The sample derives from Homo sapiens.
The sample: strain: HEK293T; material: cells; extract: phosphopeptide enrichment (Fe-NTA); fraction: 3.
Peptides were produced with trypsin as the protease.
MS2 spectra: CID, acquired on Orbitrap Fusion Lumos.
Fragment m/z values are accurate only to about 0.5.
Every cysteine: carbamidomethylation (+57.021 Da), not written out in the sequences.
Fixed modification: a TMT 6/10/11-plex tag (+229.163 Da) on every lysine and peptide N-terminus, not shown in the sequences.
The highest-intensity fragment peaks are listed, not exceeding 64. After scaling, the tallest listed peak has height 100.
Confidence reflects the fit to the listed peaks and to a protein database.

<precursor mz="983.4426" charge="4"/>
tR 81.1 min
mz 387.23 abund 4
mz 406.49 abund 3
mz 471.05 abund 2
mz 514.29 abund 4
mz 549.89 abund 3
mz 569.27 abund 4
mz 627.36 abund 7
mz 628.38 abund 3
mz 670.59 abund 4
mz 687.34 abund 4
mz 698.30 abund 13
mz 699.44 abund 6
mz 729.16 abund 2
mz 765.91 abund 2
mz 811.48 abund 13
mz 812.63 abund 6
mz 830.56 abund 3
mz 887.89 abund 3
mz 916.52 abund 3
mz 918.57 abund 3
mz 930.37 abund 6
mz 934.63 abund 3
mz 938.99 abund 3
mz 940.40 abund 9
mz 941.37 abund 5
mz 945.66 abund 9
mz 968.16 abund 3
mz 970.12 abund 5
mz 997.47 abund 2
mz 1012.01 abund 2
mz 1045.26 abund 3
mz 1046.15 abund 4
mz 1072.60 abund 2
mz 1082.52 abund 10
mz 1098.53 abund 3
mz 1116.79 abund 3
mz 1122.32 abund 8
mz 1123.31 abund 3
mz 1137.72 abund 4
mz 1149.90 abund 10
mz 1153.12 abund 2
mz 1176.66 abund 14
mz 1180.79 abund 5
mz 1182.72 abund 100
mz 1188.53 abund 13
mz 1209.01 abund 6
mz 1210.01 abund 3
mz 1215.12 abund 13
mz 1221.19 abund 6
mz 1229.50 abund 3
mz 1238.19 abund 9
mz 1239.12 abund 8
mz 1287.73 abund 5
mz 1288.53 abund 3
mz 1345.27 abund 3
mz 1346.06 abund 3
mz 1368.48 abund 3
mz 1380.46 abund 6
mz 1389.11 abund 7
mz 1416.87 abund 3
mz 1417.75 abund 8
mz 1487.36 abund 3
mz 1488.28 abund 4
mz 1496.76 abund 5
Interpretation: NGILAIEGTGSDVDDDMS[+79.9663]GDEKQDNESNVDPR
Est. probability: 0.50
Alternatives: NGILAIEGTGS[+79.9663]DVDDDMSGDEKQDNESNVDPR 0.45
Same sequence; the site is what is uncertain.
Measured neutral mass: 3929.741 Da
Peak annotations (first sequence): 811.48 = b6; 698.30 = b5; 1238.19 = y19(2+); 940.40 = b7; 627.36 = b4; 812.63 = b6 iso1; 930.37 = y8; 699.44 = b5 iso1; 941.37 = b7 iso1; 687.34 = y6; 387.23 = y3; 514.29 = b3; 1098.53 = b9; 628.38 = b4 iso1; 887.89 = y13(2+); 997.47 = b8; 765.91 = y11(2+)